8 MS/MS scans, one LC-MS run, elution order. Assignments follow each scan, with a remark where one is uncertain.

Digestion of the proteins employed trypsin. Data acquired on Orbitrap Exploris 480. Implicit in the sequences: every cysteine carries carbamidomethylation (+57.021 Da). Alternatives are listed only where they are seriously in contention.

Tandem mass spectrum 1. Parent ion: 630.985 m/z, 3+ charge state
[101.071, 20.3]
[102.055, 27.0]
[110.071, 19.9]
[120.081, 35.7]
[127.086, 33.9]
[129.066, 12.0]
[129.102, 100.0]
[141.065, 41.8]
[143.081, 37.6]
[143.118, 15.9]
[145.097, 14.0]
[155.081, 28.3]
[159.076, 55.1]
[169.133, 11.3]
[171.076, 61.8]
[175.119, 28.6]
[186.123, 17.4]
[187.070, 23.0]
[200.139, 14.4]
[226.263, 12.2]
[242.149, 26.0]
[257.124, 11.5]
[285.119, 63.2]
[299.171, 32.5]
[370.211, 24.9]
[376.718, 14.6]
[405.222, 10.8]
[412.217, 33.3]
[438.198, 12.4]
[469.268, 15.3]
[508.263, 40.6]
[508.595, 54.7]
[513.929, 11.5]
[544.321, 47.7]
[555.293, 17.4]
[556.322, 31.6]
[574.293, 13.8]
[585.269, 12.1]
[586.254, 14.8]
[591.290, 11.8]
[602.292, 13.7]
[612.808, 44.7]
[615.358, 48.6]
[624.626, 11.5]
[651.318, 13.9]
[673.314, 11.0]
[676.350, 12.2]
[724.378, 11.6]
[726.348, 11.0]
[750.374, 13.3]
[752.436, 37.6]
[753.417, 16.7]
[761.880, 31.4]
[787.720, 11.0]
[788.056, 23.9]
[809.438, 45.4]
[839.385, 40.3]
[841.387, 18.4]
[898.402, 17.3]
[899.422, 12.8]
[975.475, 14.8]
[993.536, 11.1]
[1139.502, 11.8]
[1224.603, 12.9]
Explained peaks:
mz,ion
175.119,y1 +R
544.321,y6
615.358,y7 +A
809.438,y9 +GH
405.222,y9 2+
469.268,y10 2+ +K
155.081,b2 +GP
127.086,a2
102.055,imm E
110.071,imm H
Candidate peptides: {"GPSGDPGKAGEKGHAGLAGAR as its M+1 isotope": 0.85}
PTMs: none | Monoisotopic mass: 1888.9504 Da | Explained intensity: 19%

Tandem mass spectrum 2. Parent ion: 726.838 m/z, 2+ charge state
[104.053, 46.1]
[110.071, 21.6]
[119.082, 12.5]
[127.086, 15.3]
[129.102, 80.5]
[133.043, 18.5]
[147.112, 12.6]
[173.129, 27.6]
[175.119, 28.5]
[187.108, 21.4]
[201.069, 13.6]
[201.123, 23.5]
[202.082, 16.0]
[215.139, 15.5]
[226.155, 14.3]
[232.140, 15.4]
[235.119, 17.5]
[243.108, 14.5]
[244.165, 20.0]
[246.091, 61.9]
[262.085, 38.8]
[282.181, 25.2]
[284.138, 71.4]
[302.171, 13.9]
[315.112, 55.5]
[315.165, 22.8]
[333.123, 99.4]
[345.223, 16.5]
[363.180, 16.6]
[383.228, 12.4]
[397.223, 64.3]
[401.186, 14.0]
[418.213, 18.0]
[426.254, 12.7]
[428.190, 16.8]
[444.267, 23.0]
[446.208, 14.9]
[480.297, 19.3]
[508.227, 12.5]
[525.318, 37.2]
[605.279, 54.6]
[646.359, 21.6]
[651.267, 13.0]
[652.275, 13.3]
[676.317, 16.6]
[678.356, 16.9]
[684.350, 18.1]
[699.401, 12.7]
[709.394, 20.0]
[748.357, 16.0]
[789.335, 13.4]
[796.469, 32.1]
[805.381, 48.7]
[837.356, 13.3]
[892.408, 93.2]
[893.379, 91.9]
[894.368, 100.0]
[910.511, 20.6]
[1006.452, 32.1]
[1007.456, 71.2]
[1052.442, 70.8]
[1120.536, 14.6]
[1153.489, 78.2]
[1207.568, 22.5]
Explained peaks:
mz,ion
175.119,y1 +R
232.140,y2 +G
345.223,y3 +I
748.357,y7
805.381,y8 +G
892.408,y9 +S
1052.442,y10 +C
1153.489,y11 +T
187.108,b2 +VS
282.181,b3-H2O
383.228,b4-H2O
302.171,internal-SIT
133.043,imm C(cam)
Candidate peptides: {"VSITCSGSSS(fo)NIGR": 0.30, "VSITCSGSS(fo)SNIGR": 0.30, "VSITCSGS(fo)SSNIGR": 0.30}
These differ only in where the modification sits.

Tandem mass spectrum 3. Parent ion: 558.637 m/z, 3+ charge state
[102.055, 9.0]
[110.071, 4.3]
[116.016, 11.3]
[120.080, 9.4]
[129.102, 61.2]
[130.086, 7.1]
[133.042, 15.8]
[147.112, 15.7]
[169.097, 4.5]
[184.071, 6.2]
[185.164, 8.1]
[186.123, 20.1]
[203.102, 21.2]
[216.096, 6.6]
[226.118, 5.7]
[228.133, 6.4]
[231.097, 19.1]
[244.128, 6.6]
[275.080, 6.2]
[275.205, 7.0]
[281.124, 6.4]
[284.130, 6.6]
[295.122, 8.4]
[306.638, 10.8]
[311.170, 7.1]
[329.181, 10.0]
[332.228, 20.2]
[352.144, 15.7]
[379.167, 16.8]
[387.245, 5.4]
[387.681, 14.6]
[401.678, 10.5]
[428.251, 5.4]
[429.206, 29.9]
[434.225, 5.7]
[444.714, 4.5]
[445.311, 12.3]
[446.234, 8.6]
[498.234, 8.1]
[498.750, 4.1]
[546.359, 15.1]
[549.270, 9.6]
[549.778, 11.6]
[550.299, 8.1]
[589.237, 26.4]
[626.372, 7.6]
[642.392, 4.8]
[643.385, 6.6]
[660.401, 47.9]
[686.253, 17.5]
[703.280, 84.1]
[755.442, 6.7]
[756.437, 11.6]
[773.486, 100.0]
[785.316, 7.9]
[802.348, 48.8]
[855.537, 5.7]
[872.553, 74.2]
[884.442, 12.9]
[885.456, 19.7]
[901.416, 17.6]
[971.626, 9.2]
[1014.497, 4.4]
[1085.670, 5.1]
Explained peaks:
mz,ion
147.112,y1 +K
275.205,y2 +K
332.228,y3 +G
445.311,y4 +L
546.359,y5 +T
660.401,y6 +N
773.486,y7 +I
387.245,y7 2+
872.553,y8 +V
971.626,y9 +V
1085.670,y10 +N
244.128,b2 +KN(deam)
429.206,b5 +GGA
589.237,b6 +C
295.122,b6 2+
703.280,b7 +N
352.144,b7 2+
802.348,b8 +V
401.678,b8 2+
901.416,b9 +V
1014.497,b10 +I
129.102,y1-H2O
130.086,y1-NH3
642.392,y6-H2O
226.118,b2-H2O
686.253,b7-NH3
785.316,b8-NH3
498.750,b10-H2O 2+
186.123,internal-GK
216.096,internal-NT
228.133,internal-IN
275.080,internal-CN
311.170,internal-INT-H2O
329.181,internal-INT
428.251,internal-VINT
133.042,imm C(cam)
Candidate peptides: {"KN(deam)GGACNVVINTLGKK": 0.98}
PTMs: deamidation on N2 | Monoisotopic mass: 1672.8930 Da | Explained intensity: 73%

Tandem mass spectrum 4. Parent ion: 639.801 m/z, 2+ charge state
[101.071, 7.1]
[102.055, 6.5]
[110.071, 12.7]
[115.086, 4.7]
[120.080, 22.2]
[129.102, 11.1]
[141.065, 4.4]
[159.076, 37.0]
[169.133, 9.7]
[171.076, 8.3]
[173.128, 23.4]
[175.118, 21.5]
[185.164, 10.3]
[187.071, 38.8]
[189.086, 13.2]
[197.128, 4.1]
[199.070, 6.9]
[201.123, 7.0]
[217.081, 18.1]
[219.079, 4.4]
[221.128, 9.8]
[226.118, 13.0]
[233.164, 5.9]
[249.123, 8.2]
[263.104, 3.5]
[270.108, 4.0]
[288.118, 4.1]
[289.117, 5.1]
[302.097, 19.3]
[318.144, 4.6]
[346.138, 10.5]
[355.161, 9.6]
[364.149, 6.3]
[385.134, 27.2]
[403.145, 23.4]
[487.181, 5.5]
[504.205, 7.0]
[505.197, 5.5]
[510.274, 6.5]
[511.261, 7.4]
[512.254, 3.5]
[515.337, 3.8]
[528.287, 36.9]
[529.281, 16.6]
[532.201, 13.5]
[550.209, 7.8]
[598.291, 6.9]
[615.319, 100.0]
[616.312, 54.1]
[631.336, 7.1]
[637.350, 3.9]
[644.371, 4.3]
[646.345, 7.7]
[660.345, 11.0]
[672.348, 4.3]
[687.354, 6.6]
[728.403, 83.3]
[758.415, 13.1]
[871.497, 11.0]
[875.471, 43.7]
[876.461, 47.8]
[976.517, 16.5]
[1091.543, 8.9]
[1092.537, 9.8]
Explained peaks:
mz,ion
175.118,y1 +R
615.319,y4 +HRM(ox)
728.403,y5 +L
875.471,y6 +F
217.081,b2 +ES
288.118,b3 +A
403.145,b4 +D
550.209,b5 +F
598.291,y4-NH3
199.070,b2-H2O
270.108,b3-H2O
385.134,b4-H2O
532.201,b5-H2O
102.055,a1
189.086,a2
141.065,internal-SA-H2O
159.076,internal-SA
187.071,internal-AD
263.104,internal-DF
110.071,imm H
120.080,imm F
Candidate peptides: {"ESADFLHRM(ox)R as its M+1 isotope": 0.85}
PTMs: oxidation on M9 | Monoisotopic mass: 1276.5983 Da | Explained intensity: 51%

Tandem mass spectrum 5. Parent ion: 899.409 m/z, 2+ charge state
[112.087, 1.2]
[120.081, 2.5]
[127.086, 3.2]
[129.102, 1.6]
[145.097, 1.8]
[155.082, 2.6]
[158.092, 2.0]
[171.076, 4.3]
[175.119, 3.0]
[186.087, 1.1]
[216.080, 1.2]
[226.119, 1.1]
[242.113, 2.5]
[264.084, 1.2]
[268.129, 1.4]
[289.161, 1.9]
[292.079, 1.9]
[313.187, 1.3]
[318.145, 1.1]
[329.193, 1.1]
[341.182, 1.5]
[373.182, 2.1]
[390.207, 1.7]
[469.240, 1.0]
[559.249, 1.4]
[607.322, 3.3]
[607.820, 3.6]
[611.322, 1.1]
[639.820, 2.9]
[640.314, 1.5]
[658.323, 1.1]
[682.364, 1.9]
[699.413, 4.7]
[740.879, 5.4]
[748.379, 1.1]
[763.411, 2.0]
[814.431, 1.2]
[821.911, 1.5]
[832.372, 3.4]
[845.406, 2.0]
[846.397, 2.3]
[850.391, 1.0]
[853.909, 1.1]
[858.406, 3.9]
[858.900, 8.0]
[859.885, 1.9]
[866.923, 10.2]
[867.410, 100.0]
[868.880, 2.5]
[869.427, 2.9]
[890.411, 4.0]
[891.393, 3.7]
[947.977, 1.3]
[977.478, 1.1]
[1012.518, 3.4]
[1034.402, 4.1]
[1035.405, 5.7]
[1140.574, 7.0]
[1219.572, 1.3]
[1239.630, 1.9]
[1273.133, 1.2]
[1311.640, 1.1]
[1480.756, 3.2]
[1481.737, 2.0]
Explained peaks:
mz,ion
175.119,y1 +R
289.161,y3 +GG
390.207,y4 +T
763.411,y7 +M(ox)LI
292.079,b2 +CM
1034.402,b8
158.092,y1-NH3
373.182,y4-NH3
699.413,y7-CH4SO
264.084,a2
112.087,imm R-NH3
1035.405,b8 13C
Candidate peptides: {"CMLDRNEDM(ox)LITGGR as its M+1 isotope": 0.80}

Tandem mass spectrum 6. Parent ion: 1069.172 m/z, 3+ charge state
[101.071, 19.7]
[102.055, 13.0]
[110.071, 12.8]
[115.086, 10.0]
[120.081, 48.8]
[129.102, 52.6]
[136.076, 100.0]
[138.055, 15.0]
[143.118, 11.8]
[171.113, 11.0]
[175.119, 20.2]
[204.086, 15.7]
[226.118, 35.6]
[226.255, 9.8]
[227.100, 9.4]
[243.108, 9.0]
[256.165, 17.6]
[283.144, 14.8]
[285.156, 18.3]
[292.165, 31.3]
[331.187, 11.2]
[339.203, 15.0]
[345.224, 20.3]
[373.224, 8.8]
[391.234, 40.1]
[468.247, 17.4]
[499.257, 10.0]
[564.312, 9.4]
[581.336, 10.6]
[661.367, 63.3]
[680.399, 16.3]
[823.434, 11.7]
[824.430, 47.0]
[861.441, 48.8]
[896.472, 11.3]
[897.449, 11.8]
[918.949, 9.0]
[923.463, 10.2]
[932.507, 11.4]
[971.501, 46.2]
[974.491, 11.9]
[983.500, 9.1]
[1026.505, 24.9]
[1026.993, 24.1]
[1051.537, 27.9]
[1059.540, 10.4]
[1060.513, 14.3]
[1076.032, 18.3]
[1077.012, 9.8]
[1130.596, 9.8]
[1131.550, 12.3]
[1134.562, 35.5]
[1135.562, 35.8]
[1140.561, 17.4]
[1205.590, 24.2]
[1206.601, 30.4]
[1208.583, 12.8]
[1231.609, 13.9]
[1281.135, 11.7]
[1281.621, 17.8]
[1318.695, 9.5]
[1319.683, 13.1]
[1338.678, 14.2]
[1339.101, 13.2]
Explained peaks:
mz,ion
175.119,y1 +R
345.224,y3 +LG
823.434,y7
1130.596,y10 +AHV
861.441,y16 2+
918.949,y17 2+ +D
1026.505,y19 2+ +SQ
1076.032,y20 2+ +V
1140.561,y21 2+ +E
171.113,b2 +GL
285.156,b3 +N
1131.550,y21-H2O 2+
1231.609,y23-H3PO4 2+
1281.135,y24-H3PO4 2+
143.118,a2
101.071,imm Q
102.055,imm E
110.071,imm H
120.081,imm F
136.076,imm Y
Candidate peptides: {"GLNFDVS(ph)LEVSQDPAQASHAHVYTVDLGR": 0.98}
PTMs: phosphorylation on S7 | Monoisotopic mass: 3204.4877 Da | Explained intensity: 34%

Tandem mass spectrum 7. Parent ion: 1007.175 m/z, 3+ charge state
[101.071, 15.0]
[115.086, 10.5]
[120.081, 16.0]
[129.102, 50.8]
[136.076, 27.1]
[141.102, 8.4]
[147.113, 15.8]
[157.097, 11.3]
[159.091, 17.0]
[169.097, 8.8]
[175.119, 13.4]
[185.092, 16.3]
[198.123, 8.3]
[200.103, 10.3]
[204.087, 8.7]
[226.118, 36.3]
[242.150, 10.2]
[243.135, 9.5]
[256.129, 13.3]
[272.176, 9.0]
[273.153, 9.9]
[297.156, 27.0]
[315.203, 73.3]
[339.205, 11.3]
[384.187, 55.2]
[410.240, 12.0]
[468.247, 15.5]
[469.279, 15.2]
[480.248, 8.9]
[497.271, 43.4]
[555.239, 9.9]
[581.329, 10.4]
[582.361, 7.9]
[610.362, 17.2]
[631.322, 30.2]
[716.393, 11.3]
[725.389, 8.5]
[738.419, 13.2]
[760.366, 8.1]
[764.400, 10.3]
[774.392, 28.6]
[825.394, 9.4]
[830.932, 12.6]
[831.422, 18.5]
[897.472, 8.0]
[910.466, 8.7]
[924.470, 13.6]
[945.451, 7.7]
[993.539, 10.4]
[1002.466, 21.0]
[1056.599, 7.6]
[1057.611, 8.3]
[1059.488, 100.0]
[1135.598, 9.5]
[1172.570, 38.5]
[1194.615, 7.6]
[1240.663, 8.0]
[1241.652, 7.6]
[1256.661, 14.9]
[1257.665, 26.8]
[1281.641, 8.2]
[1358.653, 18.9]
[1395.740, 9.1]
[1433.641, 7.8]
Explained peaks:
mz,ion
175.119,y1 +R
631.322,y5
760.366,y6 +E
945.451,y8 +NA
1002.466,y9 +G
1059.488,y10 +G
1172.570,y11 +I
1358.653,y12 +W
764.400,b6
993.539,b8 +KT
497.271,b8 2+
774.392,b13 2+
830.932,b14 2+ +I
555.239,internal-PDNID
136.076,imm Y
159.091,imm W
Candidate peptides: {"KLMDLYKTPDNIDIWIGGNAEPMVER as its M+1 isotope": 0.90}
PTMs: none | Monoisotopic mass: 3017.4991 Da | Explained intensity: 35%

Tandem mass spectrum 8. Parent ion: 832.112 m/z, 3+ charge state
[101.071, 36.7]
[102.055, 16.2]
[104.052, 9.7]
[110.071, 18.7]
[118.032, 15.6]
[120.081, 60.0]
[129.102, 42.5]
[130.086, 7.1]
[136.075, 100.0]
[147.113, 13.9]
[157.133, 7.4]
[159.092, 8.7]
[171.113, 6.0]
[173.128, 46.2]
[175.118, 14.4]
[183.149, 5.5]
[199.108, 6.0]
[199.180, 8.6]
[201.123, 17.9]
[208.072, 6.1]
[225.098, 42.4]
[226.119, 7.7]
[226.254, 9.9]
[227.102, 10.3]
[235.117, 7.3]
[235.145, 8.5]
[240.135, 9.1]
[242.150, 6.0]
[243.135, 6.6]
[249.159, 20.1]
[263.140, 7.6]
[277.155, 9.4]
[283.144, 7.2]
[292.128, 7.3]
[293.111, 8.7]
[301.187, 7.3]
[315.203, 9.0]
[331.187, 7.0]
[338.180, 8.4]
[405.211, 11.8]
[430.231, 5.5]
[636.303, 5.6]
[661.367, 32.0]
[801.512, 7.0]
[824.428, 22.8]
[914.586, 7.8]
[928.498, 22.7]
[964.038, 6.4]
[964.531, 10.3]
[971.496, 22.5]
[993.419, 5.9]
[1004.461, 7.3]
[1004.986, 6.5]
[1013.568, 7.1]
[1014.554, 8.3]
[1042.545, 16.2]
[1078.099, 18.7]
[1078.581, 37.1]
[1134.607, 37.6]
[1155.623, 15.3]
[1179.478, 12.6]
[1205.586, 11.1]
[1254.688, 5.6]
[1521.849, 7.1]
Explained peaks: nothing assigned
Candidate peptides: unidentified